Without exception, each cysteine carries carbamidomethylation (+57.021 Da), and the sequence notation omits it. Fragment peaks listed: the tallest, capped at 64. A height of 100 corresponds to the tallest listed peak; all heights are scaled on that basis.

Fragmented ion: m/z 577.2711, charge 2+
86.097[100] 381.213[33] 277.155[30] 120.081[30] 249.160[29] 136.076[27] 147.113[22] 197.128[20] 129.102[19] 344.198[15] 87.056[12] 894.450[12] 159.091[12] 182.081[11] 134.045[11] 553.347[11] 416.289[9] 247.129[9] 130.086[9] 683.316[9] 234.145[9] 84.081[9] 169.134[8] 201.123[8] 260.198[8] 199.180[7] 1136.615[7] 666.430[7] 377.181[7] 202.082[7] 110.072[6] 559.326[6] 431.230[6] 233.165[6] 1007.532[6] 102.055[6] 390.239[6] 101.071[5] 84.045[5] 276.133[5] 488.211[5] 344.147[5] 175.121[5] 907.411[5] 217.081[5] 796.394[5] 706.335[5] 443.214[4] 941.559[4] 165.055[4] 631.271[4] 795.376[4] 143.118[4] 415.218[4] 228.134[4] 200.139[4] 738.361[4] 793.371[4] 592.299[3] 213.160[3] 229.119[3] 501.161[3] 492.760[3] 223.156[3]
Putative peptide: YLISDNSNID
Confidence: high, 99%
Modifications: none
Elemental formula: C49H76N12O20
Calculated mass: 1152.5299 Da
Matched intensity: 38%
Cleavages seen: 7 of 9
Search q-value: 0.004
From protein: Acetyl-CoA carboxylase 1 (ACC1, Q38970)
Protein's organism: Arabidopsis thaliana
Observed mass: 1152.528 Da
Peak identities: L/I immonium 86.097, b2+ 277.155, a2+ 249.160, Y immonium 136.076, N immonium 87.056, y1+ 134.045, y2+ 247.129, b3+ 390.239, y3-NH3+ 344.147, b8+ 907.411, b6+ 706.335, b7+ 793.371, b5+ 592.299, y2-H2O+ 229.119

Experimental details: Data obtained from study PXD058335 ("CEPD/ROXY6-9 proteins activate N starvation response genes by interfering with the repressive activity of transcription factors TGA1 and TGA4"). Organism: Arabidopsis thaliana. Sample conditions: strain: Col-0; material: root; treatment: biotin 150 µM, 1 h; extract: streptavidin pull-down of biotinylated proteins. Enzyme: trypsin. The experiment used Q Exactive HF as its mass spectrometer. Processing: isotope clusters collapsed and converted to charge 1; other peaks left as measured.